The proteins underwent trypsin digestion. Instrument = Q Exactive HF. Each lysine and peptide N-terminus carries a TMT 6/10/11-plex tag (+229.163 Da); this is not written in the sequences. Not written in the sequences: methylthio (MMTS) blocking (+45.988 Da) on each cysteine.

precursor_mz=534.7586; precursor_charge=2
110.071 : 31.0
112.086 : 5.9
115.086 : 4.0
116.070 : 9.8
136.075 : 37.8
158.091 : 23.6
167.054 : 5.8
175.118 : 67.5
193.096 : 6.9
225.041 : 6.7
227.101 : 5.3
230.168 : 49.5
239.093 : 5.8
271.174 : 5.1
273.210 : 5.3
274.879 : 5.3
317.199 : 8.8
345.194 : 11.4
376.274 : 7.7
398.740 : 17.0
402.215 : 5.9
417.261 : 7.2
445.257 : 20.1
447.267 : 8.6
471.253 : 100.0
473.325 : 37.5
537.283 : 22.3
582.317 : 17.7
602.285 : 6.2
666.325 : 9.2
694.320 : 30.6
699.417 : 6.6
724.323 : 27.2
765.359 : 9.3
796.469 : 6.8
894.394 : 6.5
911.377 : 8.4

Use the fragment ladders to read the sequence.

The uncharged mass of the precursor at m/z 534.7586 (2+) is 1067.503 Da.

b series from the N-terminal end, starting value H+ (1.007):
b1 345.194: +344.187 = D with the terminal +229.16
b2 402.215: +57.021 = G
b4 694.320: +292.105 = a gap that may be E + Y (this step gives no order)
b5 765.359: +71.039 = A
b6 894.394: +129.035 = E
Beyond the last b ion, up to the whole peptide (MH+, less water): 156.11 = R

What the steps support is DG{292.105}AER; they leave the rest open.

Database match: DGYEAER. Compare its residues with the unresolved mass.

Gap 292.105 -> YE (292.106)
Total: 1067.509 Da calculated, 1067.503 Da from the precursor.

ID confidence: 95%
Peak annotations: 112.09 (immonium R-NH3), 136.08 (immonium Y), 158.09 (y1-NH3), 175.12 (y1), 230.17 (cleaved tag), 317.20 (a1), 345.19 (b1), 402.22 (b2), 537.28 (a3), 666.33 (a4), 694.32 (b4), 724.32 (y6), 765.36 (b5), 894.39 (b6)